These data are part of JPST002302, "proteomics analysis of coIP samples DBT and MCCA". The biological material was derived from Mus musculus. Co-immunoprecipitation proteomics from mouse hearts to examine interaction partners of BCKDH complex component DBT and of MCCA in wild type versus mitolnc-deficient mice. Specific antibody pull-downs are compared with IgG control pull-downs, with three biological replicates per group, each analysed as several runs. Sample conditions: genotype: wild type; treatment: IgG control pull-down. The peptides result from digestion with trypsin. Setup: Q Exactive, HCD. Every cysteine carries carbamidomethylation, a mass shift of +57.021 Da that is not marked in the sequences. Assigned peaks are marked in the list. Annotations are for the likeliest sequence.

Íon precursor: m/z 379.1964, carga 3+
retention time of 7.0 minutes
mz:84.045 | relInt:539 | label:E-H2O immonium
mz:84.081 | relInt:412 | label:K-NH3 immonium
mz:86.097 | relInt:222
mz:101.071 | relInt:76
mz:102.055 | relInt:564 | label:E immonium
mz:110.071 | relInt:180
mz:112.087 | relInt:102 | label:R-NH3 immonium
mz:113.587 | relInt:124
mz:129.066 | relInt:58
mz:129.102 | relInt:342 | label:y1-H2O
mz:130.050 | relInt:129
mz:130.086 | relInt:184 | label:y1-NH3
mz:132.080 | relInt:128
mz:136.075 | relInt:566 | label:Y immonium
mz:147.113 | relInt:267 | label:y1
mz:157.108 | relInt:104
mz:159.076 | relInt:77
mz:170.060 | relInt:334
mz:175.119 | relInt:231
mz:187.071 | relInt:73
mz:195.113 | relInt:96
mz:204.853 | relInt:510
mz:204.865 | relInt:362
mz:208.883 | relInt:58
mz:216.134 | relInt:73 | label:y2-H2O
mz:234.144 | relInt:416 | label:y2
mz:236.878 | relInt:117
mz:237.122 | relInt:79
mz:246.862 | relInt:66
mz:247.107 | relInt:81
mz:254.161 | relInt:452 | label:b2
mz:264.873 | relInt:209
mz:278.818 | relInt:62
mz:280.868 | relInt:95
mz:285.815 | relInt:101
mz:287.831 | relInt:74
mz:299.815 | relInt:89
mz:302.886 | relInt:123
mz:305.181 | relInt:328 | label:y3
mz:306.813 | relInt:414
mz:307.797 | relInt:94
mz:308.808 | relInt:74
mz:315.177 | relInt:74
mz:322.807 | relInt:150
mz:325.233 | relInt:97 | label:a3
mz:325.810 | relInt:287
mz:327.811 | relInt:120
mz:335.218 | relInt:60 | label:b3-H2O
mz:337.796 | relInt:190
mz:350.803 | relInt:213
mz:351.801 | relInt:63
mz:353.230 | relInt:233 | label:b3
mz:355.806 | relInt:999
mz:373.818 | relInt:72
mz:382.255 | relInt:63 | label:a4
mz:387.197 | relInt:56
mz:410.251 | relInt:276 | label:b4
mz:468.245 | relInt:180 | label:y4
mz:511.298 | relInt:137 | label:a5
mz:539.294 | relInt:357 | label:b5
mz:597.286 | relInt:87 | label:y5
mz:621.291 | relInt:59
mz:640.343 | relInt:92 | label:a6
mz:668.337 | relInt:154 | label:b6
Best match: RPVGEEYASK
Estimated confidence: 0.99
Not ruled out: none
Backbone bonds with an ion: 8 of 9
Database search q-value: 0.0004
From protein: Haloacid dehalogenase-like hydrolase domain-containing protein 3 (Hdhd3, Q9CYW4)
Protein positions: 23-32
Precursor neutral mass: 1134.567 Da